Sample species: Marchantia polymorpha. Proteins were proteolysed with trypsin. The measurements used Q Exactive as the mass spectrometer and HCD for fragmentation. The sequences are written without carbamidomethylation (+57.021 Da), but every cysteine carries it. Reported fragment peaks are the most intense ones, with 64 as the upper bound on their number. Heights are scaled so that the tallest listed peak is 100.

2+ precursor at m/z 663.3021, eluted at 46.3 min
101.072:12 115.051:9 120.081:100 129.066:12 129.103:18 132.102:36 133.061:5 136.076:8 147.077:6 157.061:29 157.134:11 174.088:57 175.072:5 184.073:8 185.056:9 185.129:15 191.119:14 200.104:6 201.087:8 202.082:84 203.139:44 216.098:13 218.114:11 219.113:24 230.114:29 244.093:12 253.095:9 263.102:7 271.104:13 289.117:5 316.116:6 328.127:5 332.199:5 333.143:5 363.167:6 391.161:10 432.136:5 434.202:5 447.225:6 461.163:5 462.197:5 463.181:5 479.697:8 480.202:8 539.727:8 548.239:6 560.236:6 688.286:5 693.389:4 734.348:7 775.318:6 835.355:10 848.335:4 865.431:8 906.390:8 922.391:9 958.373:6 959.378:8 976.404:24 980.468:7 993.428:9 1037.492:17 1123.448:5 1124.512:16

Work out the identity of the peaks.
| m/z | ion |
|---|---|
| 132.102 | y(1) +L |
| 203.139 | y(2) +A |
| 693.389 | y(6) |
| 865.431 | y(8) +GD |
| 980.468 | y(9) +D |
| 1037.492 | y(10) +G |
| 1124.512 | y(11) +S |
| 202.082 | b(2) +NS |
| 289.117 | b(3) +S |
| 461.163 | b(5) +GD |
| 848.335 | b(9) |
| 976.404 | b(10) +Q |
| 1123.448 | b(11) +F |
| 185.129 | y(2)-H2O |
| 332.199 | y(3)-H2O |
| 184.073 | b(2)-H2O |
| 185.056 | b(2)-NH3 |
| 271.104 | b(3)-H2O |
| 328.127 | b(4)-H2O |
| 958.373 | b(10)-H2O |
| 959.378 | b(10)-NH3 |
| 479.697 | b(10)-H2O²⁺ |
| 174.088 | a(2) |
| 147.077 | SS-CO internal |
| 157.061 | SS-H2O internal |
| 175.072 | SS internal |
| 191.119 | FA-CO internal |
| 216.098 | SQ internal |
| 219.113 | FA internal |
| 363.167 | SQF internal |
| 434.202 | SQFA internal |
| 101.072 | immonium Q |
| 120.081 | immonium F |
| 480.202 | b(10)-H2O²⁺ iso1 |

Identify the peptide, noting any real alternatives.
NSSGDGDKSQFAL (0.99)

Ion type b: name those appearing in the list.
b2, b3, b5, b9, b10 and b11.

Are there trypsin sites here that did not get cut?
Yes, 1; the enzyme did not cut after K8.